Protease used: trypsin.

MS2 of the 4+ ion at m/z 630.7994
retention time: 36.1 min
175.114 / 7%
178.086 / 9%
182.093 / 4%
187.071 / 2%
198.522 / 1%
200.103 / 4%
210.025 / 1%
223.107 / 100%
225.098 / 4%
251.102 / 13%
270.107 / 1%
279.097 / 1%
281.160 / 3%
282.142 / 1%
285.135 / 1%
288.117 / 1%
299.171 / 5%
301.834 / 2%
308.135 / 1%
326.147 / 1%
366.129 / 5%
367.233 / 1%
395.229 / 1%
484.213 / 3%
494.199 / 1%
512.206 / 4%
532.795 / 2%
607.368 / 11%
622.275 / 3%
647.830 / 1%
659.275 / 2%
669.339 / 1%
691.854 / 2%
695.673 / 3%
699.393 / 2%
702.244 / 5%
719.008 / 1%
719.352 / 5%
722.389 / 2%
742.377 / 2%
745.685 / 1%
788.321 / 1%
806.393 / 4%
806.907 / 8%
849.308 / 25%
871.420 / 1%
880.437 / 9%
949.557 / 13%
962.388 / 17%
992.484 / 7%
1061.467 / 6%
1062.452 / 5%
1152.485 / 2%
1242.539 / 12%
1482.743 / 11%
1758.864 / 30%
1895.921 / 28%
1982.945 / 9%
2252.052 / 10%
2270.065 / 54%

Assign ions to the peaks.
y4 = 607.37, y5 +D = 722.39, y7 +VK = 949.56, y8++ +D = 532.80, y12 = 1482.74, y13++ +E = 806.39, y14 +F = 1758.86, y15 +H = 1895.92, y16 +S = 1982.95, y18+++ +AT = 719.01, y19 +D = 2270.07, b2 +SY = 251.10, b3 +D = 366.13, y14-NH3++ = 871.42, y19-H2O = 2252.05, a2 = 223.11, internal DA = 187.07, internal SH = 225.10, internal DAT-H2O = 270.11, internal YD = 279.10, internal HF = 285.14, internal DAT = 288.12, internal TSH-H2O = 308.14, internal TSH = 326.15

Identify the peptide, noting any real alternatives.
#1 SYDATSHFETSTEDVKDIYRR - almost certain, 99%

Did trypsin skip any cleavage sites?
Yes; the enzyme missed 2, after K16 and R20.